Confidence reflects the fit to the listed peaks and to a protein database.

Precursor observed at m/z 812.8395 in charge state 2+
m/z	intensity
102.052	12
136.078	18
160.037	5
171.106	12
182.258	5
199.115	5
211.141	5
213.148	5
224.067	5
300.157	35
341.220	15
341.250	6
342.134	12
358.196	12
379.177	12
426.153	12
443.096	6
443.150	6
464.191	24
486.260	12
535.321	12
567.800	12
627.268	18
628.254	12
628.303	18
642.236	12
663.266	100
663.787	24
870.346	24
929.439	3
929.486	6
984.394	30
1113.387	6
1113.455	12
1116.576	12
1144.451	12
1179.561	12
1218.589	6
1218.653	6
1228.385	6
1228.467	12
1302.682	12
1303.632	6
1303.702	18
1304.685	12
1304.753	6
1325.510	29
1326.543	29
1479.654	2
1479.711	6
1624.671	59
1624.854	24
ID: IGEPDENGWYEC(+57.02)R (0.99)
Formula: C69H97N19O25S | Monoisotopic mass: 1623.6624 Da | Bonds covered: 6 of 12
Ion assignments: imm. Y at 136.078, b3 at 300.157, y3 at 464.191, y10 2+ at 663.266, y6 at 870.346, y7 at 984.394, y8 at 1113.455, b10-NH3 at 1144.451, y9 at 1228.467, y10 at 1325.510, prec at 1624.671

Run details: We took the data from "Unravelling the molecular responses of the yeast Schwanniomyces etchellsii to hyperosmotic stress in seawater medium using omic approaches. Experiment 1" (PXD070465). The sample: organism: Schwanniomyces etchellsii; strain: CECT 11406; material: yeast cells. Cleavage enzyme: trypsin. Instrument of acquisition: TripleTOF 6600+.